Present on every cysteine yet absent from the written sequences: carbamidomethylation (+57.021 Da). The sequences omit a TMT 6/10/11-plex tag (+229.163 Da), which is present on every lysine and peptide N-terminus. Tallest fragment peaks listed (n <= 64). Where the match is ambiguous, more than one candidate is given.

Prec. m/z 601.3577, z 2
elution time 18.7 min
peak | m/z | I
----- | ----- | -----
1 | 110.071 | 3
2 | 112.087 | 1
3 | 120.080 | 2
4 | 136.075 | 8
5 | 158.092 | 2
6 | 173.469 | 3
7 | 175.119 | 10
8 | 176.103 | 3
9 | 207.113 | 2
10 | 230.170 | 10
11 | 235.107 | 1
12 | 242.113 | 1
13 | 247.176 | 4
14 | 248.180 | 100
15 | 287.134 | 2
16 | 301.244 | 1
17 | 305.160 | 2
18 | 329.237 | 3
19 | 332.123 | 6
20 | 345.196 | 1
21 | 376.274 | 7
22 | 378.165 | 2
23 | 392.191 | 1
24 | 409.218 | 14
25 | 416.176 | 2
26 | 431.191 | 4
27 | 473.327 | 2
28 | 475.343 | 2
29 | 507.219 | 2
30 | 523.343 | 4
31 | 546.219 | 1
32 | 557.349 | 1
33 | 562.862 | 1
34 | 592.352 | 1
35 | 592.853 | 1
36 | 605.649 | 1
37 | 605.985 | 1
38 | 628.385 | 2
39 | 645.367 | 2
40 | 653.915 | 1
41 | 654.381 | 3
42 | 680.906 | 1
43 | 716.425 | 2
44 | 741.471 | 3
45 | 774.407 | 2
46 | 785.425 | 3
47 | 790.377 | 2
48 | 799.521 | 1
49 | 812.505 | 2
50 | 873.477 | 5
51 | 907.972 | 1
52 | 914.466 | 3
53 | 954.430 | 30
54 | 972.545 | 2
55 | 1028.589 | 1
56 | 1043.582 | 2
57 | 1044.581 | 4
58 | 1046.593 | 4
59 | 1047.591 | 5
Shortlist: {"VVEALAQSR": "90%"}
Mods: only the fixed ones | Formula: C49[13C]4H93N14[15N]O16 | Matched intensity: 16% | Protein match: Uncharacterized protein (CTHT_0062840, G0SE84) | Protein positions: 348-356 | Observed mass: 1200.701 Da | Stretches of unproven order: Q7-S8
Annotation:
175.119: y1
230.170: tag ion
873.477: y8
741.471: b5
329.237: b1
158.092: y1-NH3
628.385: b4
812.505: b6
645.367: y6
774.407: y7
301.244: a1
557.349: b3
592.853: precursor-H2O++ M+1
592.352: precursor-H2O++
112.087: immonium R-NH3

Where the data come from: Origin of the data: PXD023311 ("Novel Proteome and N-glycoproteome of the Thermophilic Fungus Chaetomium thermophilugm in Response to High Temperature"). This one is from Thermochaetoides thermophila. Sample conditions: strain: CGMCC 3.17990; material: mycelium; medium: CCM medium; time: 3 days growth; temperature: 30, 50 and 55 °C mixed in one TMT set; fraction: 11. Digestion enzyme: trypsin. Fragmentation was carried out by HCD, with Q Exactive Plus as the instrument.